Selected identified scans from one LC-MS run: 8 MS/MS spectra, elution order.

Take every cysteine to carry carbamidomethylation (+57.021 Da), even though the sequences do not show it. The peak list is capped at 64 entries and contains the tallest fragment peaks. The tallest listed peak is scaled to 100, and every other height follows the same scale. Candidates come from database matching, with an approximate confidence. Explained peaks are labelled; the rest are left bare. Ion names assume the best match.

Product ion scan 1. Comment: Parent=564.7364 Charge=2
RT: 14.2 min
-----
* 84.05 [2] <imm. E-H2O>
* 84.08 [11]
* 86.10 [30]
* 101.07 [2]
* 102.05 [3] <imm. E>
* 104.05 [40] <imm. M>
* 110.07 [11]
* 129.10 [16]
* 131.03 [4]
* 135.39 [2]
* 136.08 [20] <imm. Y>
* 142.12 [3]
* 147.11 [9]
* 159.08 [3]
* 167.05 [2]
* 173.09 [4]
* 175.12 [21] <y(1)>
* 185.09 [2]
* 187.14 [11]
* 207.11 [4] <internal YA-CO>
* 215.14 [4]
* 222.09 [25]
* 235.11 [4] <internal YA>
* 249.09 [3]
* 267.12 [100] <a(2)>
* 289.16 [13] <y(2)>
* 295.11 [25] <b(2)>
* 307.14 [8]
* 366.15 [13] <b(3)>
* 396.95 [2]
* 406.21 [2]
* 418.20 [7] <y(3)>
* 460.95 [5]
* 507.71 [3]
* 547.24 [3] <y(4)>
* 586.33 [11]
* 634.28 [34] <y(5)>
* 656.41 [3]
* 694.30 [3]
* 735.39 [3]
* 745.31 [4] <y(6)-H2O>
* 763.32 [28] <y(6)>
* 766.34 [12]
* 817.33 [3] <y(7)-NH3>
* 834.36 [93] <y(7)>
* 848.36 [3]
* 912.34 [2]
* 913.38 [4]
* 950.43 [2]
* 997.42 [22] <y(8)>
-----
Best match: MYAESEENR [high]
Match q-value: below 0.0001
Protein: Proteasome-associated ATPase (arc, Q0RLU1)
Order not shown by the fragments: none

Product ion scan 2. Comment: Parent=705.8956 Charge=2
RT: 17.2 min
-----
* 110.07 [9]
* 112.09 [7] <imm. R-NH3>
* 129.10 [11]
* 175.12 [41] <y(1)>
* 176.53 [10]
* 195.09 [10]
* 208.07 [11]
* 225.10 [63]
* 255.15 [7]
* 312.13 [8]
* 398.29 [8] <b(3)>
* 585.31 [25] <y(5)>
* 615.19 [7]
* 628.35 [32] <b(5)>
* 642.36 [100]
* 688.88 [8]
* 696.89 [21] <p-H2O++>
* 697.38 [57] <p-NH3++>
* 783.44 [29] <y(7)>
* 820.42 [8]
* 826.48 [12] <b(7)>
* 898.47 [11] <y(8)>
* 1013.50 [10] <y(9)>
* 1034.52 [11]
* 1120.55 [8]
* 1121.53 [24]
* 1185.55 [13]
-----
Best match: KLRDDVVPQANR [fairly high]
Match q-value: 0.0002
Protein: Integral membrane export protein (FRAAL1424, Q0RQU1)
Order not shown by the fragments: K1-R3, P8-N11

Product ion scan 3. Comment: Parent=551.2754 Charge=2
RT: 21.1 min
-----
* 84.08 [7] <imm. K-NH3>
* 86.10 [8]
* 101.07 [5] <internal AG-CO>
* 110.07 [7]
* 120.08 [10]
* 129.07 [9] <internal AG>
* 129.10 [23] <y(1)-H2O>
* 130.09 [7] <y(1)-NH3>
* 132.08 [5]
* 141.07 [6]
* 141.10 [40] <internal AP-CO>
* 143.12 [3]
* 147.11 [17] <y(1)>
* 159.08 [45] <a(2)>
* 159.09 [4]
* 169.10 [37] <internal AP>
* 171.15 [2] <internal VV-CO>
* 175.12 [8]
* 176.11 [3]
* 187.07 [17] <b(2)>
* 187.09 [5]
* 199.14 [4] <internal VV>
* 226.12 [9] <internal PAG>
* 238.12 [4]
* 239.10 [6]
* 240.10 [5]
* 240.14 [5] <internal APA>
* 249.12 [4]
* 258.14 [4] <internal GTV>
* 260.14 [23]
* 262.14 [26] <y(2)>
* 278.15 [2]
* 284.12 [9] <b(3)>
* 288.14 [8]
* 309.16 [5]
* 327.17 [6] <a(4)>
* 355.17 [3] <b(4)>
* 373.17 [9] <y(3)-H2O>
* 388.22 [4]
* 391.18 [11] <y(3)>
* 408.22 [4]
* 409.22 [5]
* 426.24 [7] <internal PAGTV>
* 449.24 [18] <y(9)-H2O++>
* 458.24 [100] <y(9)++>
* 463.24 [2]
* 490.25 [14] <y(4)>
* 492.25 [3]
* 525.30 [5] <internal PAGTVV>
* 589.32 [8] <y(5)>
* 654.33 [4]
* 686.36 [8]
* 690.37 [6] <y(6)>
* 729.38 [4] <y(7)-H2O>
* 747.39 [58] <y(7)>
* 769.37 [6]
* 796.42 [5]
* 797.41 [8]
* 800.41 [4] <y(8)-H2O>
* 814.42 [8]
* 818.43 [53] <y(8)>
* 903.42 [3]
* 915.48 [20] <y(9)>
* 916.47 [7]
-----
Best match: DAPAGTVVEDK [high]
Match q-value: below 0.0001
Protein: Trehalose 6-phosphate phosphatase (otsB, Q0RB68)
Order not shown by the fragments: D1-A2

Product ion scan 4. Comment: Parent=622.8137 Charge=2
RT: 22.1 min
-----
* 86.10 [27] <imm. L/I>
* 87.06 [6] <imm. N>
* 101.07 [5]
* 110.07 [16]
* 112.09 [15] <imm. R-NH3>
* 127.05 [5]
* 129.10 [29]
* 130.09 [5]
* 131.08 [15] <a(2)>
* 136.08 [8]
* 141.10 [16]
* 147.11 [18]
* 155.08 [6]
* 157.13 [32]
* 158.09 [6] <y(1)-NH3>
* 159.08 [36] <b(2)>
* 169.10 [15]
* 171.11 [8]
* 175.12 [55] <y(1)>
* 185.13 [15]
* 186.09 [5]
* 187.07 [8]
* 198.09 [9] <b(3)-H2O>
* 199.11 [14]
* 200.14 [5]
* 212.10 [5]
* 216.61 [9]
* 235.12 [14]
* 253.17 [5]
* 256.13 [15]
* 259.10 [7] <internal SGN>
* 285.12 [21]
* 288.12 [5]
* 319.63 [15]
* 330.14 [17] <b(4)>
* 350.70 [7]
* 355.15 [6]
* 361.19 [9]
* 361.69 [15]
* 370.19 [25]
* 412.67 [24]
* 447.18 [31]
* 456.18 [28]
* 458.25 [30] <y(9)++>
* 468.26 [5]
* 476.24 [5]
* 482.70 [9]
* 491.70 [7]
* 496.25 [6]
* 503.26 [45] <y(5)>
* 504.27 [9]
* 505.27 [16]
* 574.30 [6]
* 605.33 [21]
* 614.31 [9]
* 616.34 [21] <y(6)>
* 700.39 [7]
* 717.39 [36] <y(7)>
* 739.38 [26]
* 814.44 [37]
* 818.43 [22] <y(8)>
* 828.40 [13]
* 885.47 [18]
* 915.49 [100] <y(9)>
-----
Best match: ASGNPTTLGEAAR [high]
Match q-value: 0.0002
Protein: Transcriptional regulator (FRAAL2703, Q0RMA3)
Order not shown by the fragments: A1-S2, G3-N4, G9-A12

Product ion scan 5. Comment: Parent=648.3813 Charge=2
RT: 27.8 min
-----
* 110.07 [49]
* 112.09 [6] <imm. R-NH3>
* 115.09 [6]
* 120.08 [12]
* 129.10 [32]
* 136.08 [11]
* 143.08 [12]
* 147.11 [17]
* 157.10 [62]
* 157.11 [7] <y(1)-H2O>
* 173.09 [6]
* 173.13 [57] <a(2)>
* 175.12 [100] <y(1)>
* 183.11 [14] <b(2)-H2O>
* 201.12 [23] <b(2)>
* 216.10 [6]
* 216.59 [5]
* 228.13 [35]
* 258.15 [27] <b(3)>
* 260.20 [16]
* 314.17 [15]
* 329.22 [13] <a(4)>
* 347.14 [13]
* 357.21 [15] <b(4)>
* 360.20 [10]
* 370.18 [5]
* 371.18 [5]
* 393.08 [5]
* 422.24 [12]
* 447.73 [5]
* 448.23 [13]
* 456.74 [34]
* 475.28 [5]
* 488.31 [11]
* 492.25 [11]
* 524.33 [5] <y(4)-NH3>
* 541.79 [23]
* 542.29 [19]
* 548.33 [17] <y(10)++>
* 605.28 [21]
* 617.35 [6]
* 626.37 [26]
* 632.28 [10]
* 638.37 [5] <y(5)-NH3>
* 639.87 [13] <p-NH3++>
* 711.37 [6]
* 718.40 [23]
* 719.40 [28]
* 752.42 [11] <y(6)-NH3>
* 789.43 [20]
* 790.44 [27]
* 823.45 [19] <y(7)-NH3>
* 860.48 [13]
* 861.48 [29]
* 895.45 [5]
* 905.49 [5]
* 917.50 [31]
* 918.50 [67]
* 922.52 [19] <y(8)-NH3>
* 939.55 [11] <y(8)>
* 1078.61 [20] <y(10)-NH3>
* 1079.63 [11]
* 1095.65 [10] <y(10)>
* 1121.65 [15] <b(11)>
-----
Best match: TVGVVANNPLRR [fairly high]
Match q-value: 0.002
Protein: Propionyl-CoA carboxylase beta chain 6 (PCCase) (Propanoyl-CoA:carbon dioxide ligase) (pccB, Q0RE10)
Order not shown by the fragments: T1-V2, V5-R11

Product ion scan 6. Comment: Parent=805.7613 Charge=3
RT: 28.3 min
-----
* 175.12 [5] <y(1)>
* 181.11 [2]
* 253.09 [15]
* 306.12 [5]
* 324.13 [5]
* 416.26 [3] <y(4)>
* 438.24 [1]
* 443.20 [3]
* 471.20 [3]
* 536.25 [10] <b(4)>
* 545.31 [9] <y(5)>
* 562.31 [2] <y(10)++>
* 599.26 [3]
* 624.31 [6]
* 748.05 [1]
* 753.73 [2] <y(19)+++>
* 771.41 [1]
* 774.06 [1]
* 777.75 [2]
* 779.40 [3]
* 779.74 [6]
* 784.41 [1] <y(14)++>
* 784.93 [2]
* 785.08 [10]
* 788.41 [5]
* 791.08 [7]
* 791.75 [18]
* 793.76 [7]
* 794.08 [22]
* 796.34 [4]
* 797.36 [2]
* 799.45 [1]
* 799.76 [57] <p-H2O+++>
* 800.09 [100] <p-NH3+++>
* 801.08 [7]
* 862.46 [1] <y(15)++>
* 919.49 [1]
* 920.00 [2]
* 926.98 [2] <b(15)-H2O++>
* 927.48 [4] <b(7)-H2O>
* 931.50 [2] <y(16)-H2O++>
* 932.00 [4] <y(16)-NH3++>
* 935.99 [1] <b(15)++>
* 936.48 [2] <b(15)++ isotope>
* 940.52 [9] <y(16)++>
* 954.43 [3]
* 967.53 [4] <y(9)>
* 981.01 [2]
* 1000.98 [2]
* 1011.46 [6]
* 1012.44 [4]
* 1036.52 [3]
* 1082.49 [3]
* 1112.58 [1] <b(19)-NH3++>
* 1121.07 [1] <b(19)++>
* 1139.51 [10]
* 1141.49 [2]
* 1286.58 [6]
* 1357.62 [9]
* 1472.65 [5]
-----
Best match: RYTDRRPFAERPLPDEAVAR [fairly high]
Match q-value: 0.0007
Protein: Nitroreductase domain-containing protein (FRAAL1586, Q0RQD4)
Order not shown by the fragments: Y2-D4, P7-E10, P12-D15, A17-A19
Likely interfering peptide: HDAFGAGGTGDTSGFGR, charge 2, m/z 805.35; its peaks: 253.09: b(2), 324.13: b(3), 471.20: b(4), 599.26: b(6), 624.31: y(6), 954.43: y(10), 1082.49: y(12), 1139.51: y(13), 1286.58: y(14), 1357.62: y(15)

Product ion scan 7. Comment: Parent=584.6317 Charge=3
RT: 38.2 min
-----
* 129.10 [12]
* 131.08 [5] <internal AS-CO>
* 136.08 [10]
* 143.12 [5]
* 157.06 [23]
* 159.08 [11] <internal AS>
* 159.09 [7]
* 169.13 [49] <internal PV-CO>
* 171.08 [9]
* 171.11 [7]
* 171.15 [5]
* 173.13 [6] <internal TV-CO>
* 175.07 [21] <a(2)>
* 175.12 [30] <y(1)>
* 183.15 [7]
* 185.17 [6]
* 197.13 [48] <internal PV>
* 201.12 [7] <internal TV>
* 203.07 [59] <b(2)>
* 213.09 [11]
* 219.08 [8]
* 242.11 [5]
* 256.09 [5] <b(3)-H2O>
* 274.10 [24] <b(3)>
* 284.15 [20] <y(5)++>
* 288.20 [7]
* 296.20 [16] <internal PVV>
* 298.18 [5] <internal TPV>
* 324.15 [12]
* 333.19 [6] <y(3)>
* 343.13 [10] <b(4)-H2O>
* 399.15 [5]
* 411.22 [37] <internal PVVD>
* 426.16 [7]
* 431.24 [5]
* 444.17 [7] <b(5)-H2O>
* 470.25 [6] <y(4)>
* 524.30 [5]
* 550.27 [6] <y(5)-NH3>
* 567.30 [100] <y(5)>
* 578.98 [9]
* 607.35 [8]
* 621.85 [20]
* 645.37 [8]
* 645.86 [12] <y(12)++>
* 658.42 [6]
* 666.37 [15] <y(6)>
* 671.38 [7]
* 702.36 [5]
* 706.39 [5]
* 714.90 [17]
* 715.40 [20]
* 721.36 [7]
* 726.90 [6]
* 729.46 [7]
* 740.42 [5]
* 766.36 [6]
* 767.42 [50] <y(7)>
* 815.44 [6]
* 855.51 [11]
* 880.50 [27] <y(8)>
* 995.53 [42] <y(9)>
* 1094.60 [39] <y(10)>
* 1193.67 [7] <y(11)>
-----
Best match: SDASTPVVDITVPHSAR [fairly high]
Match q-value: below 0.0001
Protein: S-adenosyl methyltransferase (FRAAL0147, Q0RUB7)
Order not shown by the fragments: S1-D2, S4-T5, S15-A16

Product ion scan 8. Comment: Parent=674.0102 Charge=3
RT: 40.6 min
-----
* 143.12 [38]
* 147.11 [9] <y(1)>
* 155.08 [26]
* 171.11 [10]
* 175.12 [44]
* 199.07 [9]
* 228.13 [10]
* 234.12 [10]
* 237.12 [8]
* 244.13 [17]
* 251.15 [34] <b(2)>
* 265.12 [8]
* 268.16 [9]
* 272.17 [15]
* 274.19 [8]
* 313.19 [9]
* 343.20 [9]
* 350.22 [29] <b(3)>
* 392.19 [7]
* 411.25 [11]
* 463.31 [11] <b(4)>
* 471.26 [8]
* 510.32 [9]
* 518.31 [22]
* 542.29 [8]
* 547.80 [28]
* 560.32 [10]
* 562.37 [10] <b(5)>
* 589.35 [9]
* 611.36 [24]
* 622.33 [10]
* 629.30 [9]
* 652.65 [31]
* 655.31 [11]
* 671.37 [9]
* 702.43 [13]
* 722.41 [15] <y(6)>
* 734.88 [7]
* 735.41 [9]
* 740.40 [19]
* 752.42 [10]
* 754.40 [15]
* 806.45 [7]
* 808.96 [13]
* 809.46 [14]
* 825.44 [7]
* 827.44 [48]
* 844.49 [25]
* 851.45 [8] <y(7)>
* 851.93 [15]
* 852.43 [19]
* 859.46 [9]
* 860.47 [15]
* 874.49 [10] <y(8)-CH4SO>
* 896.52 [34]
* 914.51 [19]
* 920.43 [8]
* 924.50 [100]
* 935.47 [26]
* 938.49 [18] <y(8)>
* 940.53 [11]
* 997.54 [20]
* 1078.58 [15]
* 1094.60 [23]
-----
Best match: LHVIVGDSNM(+15.99)SETTM(+15.99)LLK [fairly high]
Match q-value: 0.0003
Protein: Pup--protein ligase (pafA, Q0RLT2)
Order not shown by the fragments: L1-H2, G6-M10, T13-L17
Likely interfering peptide: GICALRPGVPGLSETVHVR, charge 3, m/z 673.37; its peaks: 171.11: b(2), 175.12: y(1), 274.19: y(2), 411.25: y(3), 611.36: y(5), 671.37: b(6), 740.40: y(6), 825.44: b(8), 827.44: y(7), 924.50: b(9), 940.53: y(8), 997.54: y(9), 1078.58: b(11), 1094.60: y(10)

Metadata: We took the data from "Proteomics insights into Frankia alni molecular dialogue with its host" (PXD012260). The sample was obtained from Frankia alni ACN14a. Conditions of this sample: strain: ACN14a. Protease for the digest: trypsin. The mass spectrometer was Q Exactive.